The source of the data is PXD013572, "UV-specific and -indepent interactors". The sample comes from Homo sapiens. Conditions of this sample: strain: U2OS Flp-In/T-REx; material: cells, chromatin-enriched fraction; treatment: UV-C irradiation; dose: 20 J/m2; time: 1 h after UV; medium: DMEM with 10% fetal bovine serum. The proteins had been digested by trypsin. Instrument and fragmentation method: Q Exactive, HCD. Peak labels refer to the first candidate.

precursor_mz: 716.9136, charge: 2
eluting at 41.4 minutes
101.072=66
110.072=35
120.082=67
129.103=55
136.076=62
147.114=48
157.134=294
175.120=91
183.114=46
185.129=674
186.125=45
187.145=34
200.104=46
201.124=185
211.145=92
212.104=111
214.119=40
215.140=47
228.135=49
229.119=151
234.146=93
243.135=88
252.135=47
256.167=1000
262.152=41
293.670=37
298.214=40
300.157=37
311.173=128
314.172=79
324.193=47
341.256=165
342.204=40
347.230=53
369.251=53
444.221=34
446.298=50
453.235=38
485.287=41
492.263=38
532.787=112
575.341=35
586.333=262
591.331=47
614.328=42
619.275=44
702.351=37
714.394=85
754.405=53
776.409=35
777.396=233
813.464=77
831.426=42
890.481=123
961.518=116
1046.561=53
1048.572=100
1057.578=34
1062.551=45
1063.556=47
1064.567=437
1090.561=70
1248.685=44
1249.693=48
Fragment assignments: 147.11 y1, 234.15 y2, 347.23 y3, 446.30 y4, 575.34 y5, 1064.57 y9, 532.79 y9 2+, 1248.69 y11, 185.13 b2, 256.17 b3, 369.25 b4, 129.10 y1-H2O, 1046.56 y9-H2O, 157.13 a2, 341.26 a4, 183.11 internal IS-H2O, 186.13 internal NV-CO, 201.12 internal IS, 214.12 internal NV, 229.12 internal EV, 324.19 internal EVI-H2O, 342.20 internal EVI, 619.28 internal P[Oxidation]NVYE, 136.08 Y immonium, 1249.69 y11 13C
Peptide call: LAALP[Oxidation]NVYEVISK
Reliability: speculative, 35%
Close rivals: anything else (fair, 65%)
Observed mass: 1431.813 Da